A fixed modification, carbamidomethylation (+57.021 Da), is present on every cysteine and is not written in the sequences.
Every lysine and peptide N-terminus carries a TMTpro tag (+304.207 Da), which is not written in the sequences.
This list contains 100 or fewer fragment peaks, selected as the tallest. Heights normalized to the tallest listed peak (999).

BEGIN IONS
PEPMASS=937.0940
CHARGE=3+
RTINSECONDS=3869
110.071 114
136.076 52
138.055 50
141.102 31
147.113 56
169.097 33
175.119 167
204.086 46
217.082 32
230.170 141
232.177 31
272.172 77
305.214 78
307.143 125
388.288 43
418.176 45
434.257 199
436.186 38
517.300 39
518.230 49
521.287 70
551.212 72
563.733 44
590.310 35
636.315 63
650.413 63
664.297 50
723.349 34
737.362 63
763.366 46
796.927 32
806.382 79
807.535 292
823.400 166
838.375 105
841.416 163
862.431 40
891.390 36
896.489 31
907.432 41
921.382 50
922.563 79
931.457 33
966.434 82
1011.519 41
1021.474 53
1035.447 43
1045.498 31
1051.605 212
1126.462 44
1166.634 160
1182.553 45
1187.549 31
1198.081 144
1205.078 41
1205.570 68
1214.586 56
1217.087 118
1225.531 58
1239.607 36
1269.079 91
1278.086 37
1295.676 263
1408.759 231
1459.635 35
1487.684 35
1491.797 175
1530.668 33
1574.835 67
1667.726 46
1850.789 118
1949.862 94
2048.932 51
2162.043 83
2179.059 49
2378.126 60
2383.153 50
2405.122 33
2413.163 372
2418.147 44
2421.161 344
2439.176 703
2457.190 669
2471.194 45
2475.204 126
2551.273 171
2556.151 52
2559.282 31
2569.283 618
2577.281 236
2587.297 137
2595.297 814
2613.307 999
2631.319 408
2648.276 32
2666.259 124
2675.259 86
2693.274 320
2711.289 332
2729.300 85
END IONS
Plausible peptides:
1) ESSES(ph)TNTT(ph)IEDEDTKVR (prob. 75%)
2) ESSEST(ph)NTT(ph)IEDEDTKVR (prob. 15%)
3) ESSES(ph)TNT(ph)TIEDEDTKVR (prob. 5%)
The doubt is over which residue is modified.
Source protein: Calcium/calmodulin-dependent protein kinase type II subunit alpha (Camk2a, P11275) | Organism: Rattus norvegicus | Precursor neutral mass: 2808.260 Da
Interpreted peaks (best match):
175.119 → y1+
305.214 → tag ion
434.257 → b1+
517.300 → y6-H2O++
521.287 → b2+
590.310 → b3-H2O+
737.362 → b4+
796.927 → y11-H3PO4++
806.382 → b5-H3PO4+
807.535 → y4+
907.432 → b6-H3PO4+
922.563 → y5+
1021.474 → b7-H3PO4+
1051.605 → y6+
1166.634 → y7+
1295.676 → y8+
1408.759 → y9+
1491.797 → y10-H3PO4+

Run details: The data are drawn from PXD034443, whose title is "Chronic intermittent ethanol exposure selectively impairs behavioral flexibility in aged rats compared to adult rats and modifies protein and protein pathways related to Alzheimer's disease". Biological source: Rattus norvegicus. Experimental condition: material: hippocampus; time: young adult (8 weeks old at start); extract: phosphopeptide enrichment; tmt mix: ethanol gavage and water gavage rats; fraction: 3. The digesting enzyme was trypsin. The mass spectrometer was Q Exactive HF.